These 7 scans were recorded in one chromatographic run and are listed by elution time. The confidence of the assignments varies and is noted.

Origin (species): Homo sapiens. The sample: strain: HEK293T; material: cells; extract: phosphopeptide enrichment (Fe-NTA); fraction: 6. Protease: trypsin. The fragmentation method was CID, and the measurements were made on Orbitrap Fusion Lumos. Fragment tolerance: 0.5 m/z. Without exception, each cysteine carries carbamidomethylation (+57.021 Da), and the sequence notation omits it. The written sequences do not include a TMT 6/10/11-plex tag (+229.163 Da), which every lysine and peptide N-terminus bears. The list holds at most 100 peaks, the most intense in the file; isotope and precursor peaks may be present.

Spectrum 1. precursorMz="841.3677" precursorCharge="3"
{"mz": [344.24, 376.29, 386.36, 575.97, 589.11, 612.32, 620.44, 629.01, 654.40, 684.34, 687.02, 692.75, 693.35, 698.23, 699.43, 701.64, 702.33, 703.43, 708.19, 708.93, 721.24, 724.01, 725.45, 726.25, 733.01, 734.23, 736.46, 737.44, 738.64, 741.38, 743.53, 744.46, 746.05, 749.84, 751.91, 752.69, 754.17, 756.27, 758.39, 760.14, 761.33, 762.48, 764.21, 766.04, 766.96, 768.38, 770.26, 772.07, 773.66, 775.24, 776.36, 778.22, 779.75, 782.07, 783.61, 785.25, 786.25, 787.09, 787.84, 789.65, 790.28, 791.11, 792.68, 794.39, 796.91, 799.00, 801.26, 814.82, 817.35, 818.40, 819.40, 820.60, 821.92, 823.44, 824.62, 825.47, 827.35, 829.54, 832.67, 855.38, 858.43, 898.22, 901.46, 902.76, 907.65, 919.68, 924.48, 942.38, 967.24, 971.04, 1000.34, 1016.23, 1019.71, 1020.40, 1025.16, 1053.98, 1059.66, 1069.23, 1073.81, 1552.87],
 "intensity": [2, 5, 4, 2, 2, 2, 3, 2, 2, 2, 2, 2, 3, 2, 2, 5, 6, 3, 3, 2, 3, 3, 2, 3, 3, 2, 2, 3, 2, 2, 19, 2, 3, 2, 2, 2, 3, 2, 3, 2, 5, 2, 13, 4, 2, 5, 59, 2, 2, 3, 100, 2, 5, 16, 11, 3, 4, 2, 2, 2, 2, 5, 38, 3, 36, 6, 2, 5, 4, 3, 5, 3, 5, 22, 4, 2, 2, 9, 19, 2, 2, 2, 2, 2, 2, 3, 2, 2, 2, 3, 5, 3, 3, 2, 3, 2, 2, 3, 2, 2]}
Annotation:
mz,ion
376.29,y1
386.36,b1
612.32,b3
620.44,y3
699.43,b4
736.46,y12-H3PO4++
768.38,b5-H3PO4
776.36,y12-H2O++
783.61,b13-H3PO4++
832.67,b13++
901.46,b14++
1025.16,b17-H3PO4++
Candidate sequences:
#1 RPESS(+79.97)SSPESSS(+79.97)GHTEDK, probability 15%
#2 RPESS(+79.97)SSPESS(+79.97)SGHTEDK, probability 10%
#3 RPESS(+79.97)SSPES(+79.97)SSGHTEDK, probability 10%
#4 RPESSSS(+79.97)PESSS(+79.97)GHTEDK, probability 10%
The doubt is over which residue is modified.
Neutral mass: 2521.081 Da

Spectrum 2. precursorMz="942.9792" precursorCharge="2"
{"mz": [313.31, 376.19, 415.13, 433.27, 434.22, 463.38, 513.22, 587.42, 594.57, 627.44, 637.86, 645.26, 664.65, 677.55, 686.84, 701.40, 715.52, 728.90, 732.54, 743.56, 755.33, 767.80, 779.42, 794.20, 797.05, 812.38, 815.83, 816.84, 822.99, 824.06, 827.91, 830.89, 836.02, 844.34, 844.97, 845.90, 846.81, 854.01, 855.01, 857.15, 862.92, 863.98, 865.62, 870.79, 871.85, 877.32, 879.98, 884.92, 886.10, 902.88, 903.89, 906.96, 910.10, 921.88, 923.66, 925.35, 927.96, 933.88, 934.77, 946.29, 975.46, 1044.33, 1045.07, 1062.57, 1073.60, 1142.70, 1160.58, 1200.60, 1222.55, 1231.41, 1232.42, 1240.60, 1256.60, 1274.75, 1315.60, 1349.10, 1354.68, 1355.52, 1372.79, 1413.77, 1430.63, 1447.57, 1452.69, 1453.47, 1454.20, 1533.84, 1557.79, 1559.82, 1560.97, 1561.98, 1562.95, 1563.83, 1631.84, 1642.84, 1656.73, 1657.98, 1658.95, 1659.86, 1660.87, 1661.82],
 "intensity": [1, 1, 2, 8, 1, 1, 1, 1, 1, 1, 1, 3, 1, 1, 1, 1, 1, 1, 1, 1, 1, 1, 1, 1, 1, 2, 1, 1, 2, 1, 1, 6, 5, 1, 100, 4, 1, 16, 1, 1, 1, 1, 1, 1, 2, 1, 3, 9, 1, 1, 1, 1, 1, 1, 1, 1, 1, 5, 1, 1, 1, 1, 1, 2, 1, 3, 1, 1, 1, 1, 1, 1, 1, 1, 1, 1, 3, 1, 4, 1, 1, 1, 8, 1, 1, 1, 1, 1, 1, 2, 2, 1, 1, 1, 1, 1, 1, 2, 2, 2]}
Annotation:
mz,ion
433.27,y2
434.22,y2 iso1
645.26,y4
933.88,prec-H2O++
1142.70,b5-H3PO4
1200.60,y8-H3PO4
1354.68,b7-H3PO4
1355.52,b7-H3PO4 iso1
1452.69,b7
Candidate sequences:
#1 KRS(+79.97)YS(+79.97)PDGK, probability 60%
#2 KRSY(+79.97)S(+79.97)PDGK, probability 25%
The doubt is over which residue is modified.
Protein match: Matrin-3 (MATR3, P43243)
Neutral mass: 1883.944 Da

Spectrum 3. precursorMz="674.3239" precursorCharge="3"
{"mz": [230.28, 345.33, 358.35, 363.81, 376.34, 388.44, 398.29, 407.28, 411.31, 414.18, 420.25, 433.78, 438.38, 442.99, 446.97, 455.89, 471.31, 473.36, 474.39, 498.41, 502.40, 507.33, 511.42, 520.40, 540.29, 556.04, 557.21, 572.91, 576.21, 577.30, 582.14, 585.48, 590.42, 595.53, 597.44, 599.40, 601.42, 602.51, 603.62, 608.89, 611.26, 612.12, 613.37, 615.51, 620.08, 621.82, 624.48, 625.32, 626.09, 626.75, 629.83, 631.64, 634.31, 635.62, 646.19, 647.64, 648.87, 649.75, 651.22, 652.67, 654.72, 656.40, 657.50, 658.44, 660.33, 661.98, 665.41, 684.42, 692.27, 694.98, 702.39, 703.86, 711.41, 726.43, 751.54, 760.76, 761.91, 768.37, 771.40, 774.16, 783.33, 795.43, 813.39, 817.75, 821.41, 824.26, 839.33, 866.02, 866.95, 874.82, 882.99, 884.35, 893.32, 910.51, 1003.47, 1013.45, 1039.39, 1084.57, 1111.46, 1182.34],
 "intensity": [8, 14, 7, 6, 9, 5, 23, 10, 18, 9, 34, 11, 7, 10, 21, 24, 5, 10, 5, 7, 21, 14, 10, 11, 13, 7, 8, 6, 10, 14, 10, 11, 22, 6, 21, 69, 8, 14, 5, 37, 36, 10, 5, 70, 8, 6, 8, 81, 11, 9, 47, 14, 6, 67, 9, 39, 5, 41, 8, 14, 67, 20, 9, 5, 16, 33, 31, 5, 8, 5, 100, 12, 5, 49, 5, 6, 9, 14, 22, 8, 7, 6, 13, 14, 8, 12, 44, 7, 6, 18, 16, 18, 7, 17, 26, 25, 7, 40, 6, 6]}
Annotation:
mz,ion
358.35,b1
388.44,y3
420.25,y7++
455.89,y8++
471.31,b2
502.40,y4
507.33,b8-H3PO4++
520.40,y9++
540.29,b3-H3PO4
556.04,y10++
597.44,y5-H2O
599.40,y11++
611.26,b10-H3PO4++ or b4-H3PO4
615.51,y5
660.33,b10++
684.42,y6-H2O
692.27,y13++ or b4-NH3
702.39,y6
703.86,b11++
711.41,b12-H3PO4++
726.43,b5-H3PO4
768.37,b13-H3PO4++
813.39,b6-H3PO4
821.41,y7-H2O
839.33,y7
910.51,y8
1084.57,b9-H3PO4
1111.46,b8
Candidate sequences:
#1 QLS(+79.97)ADSAEAHSLNVNR, probability 99%
Cleavages seen: 11 of 15
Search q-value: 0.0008
Protein match: Serine/threonine-protein kinase SIK3 (SIK3, Q9Y2K2)
Neutral mass: 2019.950 Da

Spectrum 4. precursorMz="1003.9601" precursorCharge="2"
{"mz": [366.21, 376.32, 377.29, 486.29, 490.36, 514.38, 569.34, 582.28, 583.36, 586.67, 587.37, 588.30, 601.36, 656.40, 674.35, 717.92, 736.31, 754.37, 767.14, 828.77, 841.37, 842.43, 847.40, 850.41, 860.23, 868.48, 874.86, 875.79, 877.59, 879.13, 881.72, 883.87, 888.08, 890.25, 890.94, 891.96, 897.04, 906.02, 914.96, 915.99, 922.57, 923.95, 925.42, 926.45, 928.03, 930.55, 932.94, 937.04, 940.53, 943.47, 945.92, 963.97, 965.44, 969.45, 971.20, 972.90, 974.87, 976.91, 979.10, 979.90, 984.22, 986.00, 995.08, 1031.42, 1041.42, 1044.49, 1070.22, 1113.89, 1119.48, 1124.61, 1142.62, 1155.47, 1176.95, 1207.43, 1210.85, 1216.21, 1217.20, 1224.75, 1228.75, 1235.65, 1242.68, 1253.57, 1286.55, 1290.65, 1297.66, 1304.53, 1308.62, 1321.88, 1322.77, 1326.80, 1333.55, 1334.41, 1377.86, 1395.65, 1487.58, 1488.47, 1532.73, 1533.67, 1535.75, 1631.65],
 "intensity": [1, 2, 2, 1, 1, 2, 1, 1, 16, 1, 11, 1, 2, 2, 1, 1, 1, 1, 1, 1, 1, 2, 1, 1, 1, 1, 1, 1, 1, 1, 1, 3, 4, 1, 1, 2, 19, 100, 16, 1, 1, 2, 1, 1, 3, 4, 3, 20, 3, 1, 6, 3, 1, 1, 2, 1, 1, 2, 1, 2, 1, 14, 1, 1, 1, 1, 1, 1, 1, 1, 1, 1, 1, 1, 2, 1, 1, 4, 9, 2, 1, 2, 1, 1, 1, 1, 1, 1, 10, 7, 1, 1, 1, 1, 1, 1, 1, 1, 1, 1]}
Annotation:
mz,ion
514.38,b2
583.36,b3-H3PO4
587.37,y3
588.30,y3 iso1
868.48,b6-H3PO4
940.53,y5
1228.75,y9-H3PO4
1322.77,b9-H3PO4
1326.80,y9
1532.73,y11-H3PO4
Candidate sequences:
#1 FHS(+79.97)PSTTWS(+79.97)PNK, probability 95%
Cleavages seen: 4 of 11
Protein match: Protein SCAF11 (SCAF11, Q99590)
Neutral mass: 2005.906 Da

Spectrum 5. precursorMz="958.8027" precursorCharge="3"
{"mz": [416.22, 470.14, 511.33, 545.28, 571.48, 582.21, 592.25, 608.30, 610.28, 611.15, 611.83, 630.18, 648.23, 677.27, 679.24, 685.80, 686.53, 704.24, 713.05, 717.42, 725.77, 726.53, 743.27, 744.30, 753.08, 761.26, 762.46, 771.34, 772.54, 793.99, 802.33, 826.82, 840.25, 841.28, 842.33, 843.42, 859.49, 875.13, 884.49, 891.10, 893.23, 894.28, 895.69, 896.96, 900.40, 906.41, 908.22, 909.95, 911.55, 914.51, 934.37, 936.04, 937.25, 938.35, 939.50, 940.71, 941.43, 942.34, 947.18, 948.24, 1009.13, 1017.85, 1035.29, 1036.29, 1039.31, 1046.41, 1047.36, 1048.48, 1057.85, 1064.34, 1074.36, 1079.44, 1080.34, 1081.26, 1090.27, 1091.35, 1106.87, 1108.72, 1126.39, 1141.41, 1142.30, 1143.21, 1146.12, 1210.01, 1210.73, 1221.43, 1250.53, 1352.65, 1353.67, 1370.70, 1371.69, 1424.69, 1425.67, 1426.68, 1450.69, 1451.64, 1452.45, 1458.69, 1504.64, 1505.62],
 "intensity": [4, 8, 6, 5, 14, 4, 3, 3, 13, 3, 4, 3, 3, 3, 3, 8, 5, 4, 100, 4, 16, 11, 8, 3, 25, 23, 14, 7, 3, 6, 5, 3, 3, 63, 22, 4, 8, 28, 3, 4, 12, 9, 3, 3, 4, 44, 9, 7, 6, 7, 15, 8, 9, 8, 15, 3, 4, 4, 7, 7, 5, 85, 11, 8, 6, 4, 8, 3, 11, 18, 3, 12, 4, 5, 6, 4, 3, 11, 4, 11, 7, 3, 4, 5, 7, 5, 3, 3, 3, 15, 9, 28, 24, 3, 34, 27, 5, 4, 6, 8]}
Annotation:
mz,ion
416.22,y4
545.28,y5
571.48,y10++
648.23,b4
713.05,y13++
725.77,b12-H3PO4++ or b11++
743.27,b5-H2O
744.30,b5-H2O iso1
761.26,b5
771.34,y7
772.54,y7 iso1
875.13,y16++
911.55,b15-H3PO4++
1057.85,y19++
1126.39,b8
1141.41,y10
1142.30,y10 iso1
1352.65,b11-H3PO4
1353.67,b11-H3PO4 iso1
1424.69,y13
1425.67,y13 iso1
1450.69,b11
1451.64,b11 iso1
Candidate sequences:
#1 SMSLIPTS(+79.97)PQVPGEWPSPEELGAR, probability 40%
#2 SMSLIPTSPQVPGEWPS(+79.97)PEELGAR, probability 20%
#3 SMS(+79.97)LIPTSPQVPGEWPSPEELGAR, probability 15%
#4 SMSLIPT(+79.97)SPQVPGEWPSPEELGAR, probability 10%
The doubt is over which residue is modified.
Protein match: Protein Smaug homolog 2 (SAMD4B, Q5PRF9)
Neutral mass: 2873.386 Da

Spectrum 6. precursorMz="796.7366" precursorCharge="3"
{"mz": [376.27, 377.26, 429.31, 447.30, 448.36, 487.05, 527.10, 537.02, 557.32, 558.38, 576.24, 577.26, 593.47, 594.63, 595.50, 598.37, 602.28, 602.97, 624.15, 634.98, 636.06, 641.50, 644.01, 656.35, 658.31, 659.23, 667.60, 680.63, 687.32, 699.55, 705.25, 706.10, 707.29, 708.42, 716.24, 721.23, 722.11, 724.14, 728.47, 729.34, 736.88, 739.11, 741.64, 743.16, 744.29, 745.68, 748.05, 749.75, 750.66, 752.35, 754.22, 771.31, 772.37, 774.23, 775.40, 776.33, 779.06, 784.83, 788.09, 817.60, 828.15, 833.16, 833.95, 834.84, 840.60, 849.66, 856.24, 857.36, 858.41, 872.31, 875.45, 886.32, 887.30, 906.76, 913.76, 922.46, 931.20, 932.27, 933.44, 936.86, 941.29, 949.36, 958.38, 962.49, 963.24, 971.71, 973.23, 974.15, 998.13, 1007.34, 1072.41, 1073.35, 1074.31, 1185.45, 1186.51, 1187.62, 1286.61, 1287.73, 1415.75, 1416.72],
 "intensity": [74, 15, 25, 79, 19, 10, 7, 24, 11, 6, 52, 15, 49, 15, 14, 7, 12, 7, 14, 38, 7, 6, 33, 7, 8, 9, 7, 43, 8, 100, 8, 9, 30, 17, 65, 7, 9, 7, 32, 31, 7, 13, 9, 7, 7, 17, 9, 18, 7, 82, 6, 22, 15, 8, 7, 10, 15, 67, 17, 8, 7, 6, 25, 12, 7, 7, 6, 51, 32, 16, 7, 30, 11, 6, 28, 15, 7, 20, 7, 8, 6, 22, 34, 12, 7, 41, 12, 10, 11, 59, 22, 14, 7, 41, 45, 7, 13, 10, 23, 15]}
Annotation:
mz,ion
376.27,y1
377.26,y1 iso1
429.31,y2-H2O
447.30,y2
448.36,y2 iso1
557.32,b3
576.24,y3
577.26,y3 iso1
593.47,b8++
602.28,y8++
634.98,b9-H2O++
644.01,b9++
658.31,b4
659.23,y9++
687.32,y4-H2O
699.55,b10-H2O++
705.25,y4
752.35,y10++
771.31,b5
774.23,y5-H3PO4
872.31,y5
875.45,y6-H3PO4
886.32,b6
887.30,b6 iso1
906.76,b13++
922.46,b14-H3PO4++
962.49,b14-H2O++
971.71,b14++
973.23,y6 or y14++
998.13,b15-H2O++
1007.34,b15++
1072.41,b7
1073.35,b7 iso1
1185.45,b8
1286.61,b9
1287.73,b9 iso1
1415.75,b10
1416.72,b10 iso1
Candidate sequences:
#1 VDLTLDWLTETS(+79.97)EEAK, probability 80%
#2 VDLTLDWLTET(+79.97)SEEAK, probability 20%
The doubt is over which residue is modified.
Protein match: Nuclear autoantigenic sperm protein (NASP, P49321)
Neutral mass: 2387.188 Da

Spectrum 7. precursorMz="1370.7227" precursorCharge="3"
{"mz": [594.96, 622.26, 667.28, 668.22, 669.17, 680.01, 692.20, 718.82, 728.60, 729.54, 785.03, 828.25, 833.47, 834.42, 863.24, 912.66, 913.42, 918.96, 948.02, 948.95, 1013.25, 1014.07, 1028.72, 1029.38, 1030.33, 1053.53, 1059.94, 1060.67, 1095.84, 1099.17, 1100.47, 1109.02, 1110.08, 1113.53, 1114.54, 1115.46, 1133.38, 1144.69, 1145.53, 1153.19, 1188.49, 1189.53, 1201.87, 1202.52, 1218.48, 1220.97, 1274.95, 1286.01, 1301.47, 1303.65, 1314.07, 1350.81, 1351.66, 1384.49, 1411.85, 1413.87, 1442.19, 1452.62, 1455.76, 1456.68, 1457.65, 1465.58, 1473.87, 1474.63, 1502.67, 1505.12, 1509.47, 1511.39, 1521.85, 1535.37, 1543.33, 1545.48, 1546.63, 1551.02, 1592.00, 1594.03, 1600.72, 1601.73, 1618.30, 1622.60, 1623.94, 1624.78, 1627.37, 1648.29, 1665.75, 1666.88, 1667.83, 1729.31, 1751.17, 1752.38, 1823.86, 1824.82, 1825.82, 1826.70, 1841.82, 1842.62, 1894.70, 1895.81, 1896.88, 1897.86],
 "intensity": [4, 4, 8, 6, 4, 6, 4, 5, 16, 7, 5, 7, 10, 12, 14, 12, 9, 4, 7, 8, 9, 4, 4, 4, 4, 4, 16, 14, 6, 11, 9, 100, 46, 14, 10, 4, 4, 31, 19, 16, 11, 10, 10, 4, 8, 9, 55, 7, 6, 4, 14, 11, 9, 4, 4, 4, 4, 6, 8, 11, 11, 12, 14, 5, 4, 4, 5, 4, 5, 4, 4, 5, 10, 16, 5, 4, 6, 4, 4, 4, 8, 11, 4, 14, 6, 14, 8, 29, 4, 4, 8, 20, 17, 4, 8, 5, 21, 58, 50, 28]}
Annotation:
mz,ion
594.96,y9++
667.28,y4
728.60,y12++
833.47,y14++
834.42,y5
912.66,b17++
1059.94,y19++ or y20-H3PO4++
1109.02,y20++
1113.53,b9
1114.54,b9 iso1
1188.49,y9
1189.53,y9 iso1
1455.76,y12
1665.75,y14
1823.86,b17
Candidate sequences:
#1 TVLGPDTAEPATAEAAVAPPDAGLPLPGLPAEGS(+79.97)PPPK, probability 90%
Cleavages seen: 8 of 37
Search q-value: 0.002
Protein match: A-kinase anchor protein 1, mitochondrial (AKAP1, Q92667)
Neutral mass: 4109.146 Da